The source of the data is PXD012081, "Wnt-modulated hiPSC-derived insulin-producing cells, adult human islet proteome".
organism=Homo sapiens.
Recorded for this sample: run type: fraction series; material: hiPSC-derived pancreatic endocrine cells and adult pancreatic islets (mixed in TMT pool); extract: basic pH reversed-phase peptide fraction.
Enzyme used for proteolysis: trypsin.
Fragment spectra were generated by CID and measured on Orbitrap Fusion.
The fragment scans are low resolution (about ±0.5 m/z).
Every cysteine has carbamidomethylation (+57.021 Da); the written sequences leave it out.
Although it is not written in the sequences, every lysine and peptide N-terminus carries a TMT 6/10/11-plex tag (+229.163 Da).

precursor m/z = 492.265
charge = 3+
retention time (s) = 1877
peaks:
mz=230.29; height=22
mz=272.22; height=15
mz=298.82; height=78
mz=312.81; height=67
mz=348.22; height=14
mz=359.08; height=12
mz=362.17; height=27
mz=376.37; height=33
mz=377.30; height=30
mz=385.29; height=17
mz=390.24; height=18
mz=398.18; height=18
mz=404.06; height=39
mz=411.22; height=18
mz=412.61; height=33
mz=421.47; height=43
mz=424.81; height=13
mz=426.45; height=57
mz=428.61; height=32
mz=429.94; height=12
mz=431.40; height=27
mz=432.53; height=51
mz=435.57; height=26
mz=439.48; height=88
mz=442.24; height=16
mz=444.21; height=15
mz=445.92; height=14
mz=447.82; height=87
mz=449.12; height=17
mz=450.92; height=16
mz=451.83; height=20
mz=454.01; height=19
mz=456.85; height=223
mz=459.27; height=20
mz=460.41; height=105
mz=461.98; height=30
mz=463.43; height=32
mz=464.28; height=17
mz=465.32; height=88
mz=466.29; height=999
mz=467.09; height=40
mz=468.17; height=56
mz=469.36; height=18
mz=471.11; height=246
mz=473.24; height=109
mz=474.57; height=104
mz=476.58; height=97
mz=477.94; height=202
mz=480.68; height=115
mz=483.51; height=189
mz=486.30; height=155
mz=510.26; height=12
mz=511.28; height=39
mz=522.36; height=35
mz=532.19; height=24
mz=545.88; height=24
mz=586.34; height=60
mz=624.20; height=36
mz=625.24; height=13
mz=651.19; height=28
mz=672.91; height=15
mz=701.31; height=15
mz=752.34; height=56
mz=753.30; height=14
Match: CPHVTEHIPR (fairly high, 90%)
Modifications: only the fixed ones
Intensity explained: 6%
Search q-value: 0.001
Species: Homo sapiens
Neutral mass: 1473.773 Da
Order taken from the database: C1-H3, T5-E6, I8-R10
Identified fragments: 426.45 (y7²⁺), 459.27 (a2), 522.36 (y4), 545.88 (b7²⁺), 624.20 (b3), 625.24 (b3 isotope), 752.34 (y6), 753.30 (y6 isotope)